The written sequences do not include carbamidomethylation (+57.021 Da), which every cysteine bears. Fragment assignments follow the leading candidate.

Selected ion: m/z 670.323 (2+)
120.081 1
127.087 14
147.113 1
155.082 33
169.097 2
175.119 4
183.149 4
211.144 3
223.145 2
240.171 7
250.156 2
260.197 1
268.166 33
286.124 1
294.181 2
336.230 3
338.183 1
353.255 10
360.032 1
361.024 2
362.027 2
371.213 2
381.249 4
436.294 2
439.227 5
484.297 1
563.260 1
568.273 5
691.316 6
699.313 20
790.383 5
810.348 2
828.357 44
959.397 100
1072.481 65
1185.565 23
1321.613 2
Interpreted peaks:
| m/z | ion |
|---|---|
| 175.119 | y1 |
| 338.183 | y2 |
| 439.227 | y3 |
| 568.273 | y4 |
| 699.313 | y5 |
| 828.357 | y6 |
| 959.397 | y7 |
| 1072.481 | y8 |
| 1185.565 | y9 |
| 155.082 | b2 |
| 268.166 | b3 |
| 381.249 | b4 |
| 810.348 | y6-H2O |
| 250.156 | b3-H2O |
| 127.087 | a2 |
| 240.171 | a3 |
| 353.255 | a4 |
| 183.149 | int PL-CO |
| 211.144 | int PL |
Hits:
#1 GPLLMEMETYR 99%
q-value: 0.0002 | Protein match: Pyruvate dehydrogenase E1 component subunit alpha (LOC113499844, A0A7E5W6S4) | Location: 282-292 | Order not shown by the fragments: G1-P2

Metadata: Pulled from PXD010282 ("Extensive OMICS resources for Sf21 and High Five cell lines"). Species in the dataset: Spodoptera frugiperda and Trichoplusia ni. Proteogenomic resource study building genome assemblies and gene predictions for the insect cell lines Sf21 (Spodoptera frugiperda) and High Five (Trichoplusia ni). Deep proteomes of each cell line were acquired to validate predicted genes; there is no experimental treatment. Experimental condition: strain: High Five; material: cells; extract: tryptic peptides, high pH reversed-phase prefractionated; method: MaxQuant Andromeda peak list, HCD FTMS. Enzymatic digestion was performed using trypsin. Where isotope peaks gave a fragment's charge, it was converted to its singly charged m/z.